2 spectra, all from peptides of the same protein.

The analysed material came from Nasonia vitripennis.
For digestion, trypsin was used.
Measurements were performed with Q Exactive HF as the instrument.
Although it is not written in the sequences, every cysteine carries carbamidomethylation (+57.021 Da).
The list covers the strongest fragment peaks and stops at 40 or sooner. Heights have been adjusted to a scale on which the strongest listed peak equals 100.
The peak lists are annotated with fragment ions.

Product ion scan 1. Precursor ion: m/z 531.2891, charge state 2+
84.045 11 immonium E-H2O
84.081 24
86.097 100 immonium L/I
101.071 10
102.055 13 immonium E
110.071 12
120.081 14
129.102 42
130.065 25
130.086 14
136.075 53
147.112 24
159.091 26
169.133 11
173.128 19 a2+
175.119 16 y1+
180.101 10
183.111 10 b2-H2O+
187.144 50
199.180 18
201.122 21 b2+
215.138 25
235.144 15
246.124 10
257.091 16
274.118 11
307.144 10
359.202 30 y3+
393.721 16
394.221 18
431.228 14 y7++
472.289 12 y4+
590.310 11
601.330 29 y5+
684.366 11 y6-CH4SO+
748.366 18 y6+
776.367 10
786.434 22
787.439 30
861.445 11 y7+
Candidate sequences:
1. VTLM[+15.9949]EIPSR	0.99

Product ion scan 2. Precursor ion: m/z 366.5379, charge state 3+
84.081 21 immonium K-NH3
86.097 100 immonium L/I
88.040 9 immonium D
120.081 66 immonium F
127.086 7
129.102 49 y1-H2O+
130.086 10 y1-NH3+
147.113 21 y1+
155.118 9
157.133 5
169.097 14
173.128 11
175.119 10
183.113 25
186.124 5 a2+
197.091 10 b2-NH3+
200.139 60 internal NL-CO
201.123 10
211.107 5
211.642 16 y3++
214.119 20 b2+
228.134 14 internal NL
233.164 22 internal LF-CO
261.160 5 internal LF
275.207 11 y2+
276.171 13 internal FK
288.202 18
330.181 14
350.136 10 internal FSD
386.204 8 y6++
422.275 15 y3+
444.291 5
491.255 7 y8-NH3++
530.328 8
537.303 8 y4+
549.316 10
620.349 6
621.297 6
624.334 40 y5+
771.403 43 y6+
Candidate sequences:
1. VNLFSDFKK	0.99

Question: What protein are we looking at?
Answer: Eukaryotic translation initiation factor 3 subunit B (A0A7M7GFP2).

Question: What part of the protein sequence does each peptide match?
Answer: VNLFSDFKK (136-144), VTLMEIPSR (367-375).

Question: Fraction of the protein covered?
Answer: 18 of 704 residues; coverage 3%.